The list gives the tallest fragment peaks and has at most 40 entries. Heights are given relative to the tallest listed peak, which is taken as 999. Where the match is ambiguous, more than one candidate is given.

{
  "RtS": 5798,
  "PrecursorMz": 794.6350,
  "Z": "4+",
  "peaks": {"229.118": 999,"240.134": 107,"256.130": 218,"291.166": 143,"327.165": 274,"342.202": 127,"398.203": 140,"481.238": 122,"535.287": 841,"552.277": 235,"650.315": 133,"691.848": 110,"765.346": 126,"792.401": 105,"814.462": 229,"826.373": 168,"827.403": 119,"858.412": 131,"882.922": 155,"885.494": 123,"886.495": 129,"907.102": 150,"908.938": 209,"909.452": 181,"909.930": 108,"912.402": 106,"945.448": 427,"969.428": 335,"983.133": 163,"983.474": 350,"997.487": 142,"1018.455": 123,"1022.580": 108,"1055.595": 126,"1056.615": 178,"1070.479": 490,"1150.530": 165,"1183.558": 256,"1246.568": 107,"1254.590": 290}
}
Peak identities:
y3 291.166
y5 535.287
y6 650.315
y7 765.346
y8 912.402
y9 969.428
y10 1070.479
y11 1183.558
y12 1254.590
y13++ 691.848
y16++ 827.403
y17++ 908.938
y24+++ 907.102
y25+++ 945.448
y26+++ 983.133
b2 229.118
b3 342.202
b10 1246.568
y26+++ 13C 983.474
Plausible peptides:
1) DLIDFDDRQQIYAAEKAITGFDDPFSGK: 99%
PTMs: none
Molecular formula: C142H211N35O48
Monoisotopic mass: 3174.5146 Da
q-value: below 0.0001

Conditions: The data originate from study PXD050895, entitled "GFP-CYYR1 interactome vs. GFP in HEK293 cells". Source species: Homo sapiens. The sample: strain: HEK293; material: cell lysate; extract: GFP-Trap affinity pull-down. The protease here was trypsin. Measured on Q Exactive HF-X (HCD).